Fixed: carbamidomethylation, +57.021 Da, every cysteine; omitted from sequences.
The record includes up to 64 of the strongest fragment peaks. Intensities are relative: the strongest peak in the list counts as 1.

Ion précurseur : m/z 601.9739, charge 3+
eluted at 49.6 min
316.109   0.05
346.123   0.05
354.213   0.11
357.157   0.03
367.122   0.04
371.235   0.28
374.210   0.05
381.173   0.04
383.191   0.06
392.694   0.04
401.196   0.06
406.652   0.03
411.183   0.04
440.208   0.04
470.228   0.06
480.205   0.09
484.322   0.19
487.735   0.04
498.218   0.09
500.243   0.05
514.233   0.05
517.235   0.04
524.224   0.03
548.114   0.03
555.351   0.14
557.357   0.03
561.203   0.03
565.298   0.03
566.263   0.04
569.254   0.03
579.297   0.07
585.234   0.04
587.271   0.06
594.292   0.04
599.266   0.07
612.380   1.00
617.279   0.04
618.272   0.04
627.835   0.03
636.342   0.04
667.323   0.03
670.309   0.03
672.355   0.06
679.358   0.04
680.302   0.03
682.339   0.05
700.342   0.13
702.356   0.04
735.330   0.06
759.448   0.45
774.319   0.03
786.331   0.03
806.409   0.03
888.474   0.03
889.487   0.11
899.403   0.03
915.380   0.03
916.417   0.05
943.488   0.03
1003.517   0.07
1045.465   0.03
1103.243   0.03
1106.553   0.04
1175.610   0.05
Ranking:
1. EDAISLATDEFGALPVR 99%
Chemical formula: C79H126N20O28; Explained intensity: 62%; Bond coverage: 10 of 16; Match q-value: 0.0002; Protein: Major tail protein (19, Q9B0A2); Measured neutral mass: 1802.900 Da
Peak labels:
371.24 → y(3)
484.32 → y(4)
555.35 → y(5)
612.38 → y(6)
759.45 → y(7)
888.47 → y(8)
1003.52 → y(9)
1175.61 → y(11)
316.11 → b(3)
700.34 → b(7)
916.42 → b(9)
1045.47 → b(10)
354.21 → y(3)-NH3
579.30 → y(11)-H2O^2+
636.34 → y(12)-NH3^2+
679.36 → y(13)-H2O^2+
411.18 → b(4)-H2O
498.22 → b(5)-H2O
682.34 → b(7)-H2O
672.36 → a(7)
346.12 → int TDE

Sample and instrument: The sample is from Mycobacterium phage Bxb1. Conditions of this sample: material: purified phage particles; extract: SDS lysate, S-trap tryptic digest. Proteins were cut into peptides with trypsin. Spectra were acquired on timsTOF Pro 2.